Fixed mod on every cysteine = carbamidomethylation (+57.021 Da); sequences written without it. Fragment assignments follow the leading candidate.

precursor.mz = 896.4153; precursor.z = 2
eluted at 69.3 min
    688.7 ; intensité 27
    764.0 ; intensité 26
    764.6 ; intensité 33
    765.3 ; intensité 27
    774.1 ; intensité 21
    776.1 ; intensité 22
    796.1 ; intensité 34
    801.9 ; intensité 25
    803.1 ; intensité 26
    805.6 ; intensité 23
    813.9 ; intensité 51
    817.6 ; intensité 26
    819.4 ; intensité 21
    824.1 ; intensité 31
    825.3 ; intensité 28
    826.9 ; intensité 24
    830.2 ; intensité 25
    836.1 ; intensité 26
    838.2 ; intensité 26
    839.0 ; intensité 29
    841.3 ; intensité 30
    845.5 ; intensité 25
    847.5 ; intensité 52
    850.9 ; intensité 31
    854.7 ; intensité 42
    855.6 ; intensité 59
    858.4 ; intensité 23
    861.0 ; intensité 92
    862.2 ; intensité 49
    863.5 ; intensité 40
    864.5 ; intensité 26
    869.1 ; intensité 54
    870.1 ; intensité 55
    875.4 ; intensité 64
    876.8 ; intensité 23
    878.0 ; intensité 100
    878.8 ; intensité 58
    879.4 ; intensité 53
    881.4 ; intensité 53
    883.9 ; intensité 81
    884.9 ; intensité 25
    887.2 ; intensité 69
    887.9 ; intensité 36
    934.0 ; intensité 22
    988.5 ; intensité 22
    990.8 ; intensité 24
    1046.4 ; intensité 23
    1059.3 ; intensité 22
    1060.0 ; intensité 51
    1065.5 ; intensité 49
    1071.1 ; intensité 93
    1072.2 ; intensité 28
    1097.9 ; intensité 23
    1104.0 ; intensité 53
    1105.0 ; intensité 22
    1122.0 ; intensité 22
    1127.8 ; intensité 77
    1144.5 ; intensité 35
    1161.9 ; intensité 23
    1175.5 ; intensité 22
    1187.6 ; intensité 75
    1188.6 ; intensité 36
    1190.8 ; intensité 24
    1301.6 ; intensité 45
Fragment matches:
  847.5 y7
  1187.6 y10 +PEN
  1301.6 y11 +N
  887.2 parent-18(2+)
  1188.6 y10 isotope
Candidate sequences:
#1 TM(ox)EINPENAIMDELR (90%)
Modified residues: oxidation on M2; Formula: C73H122N20O28S2; Mass error: -1.0 ppm; Precursor neutral mass: 1790.816 Da; Residues the ladder does not order: T1-I4, P6-N8, A9-R15

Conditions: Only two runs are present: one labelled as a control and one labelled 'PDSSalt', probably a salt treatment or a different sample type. Protease used: trypsin. Fragmentation was done with CID. MS2 resolution: low (0.5 m/z tolerance).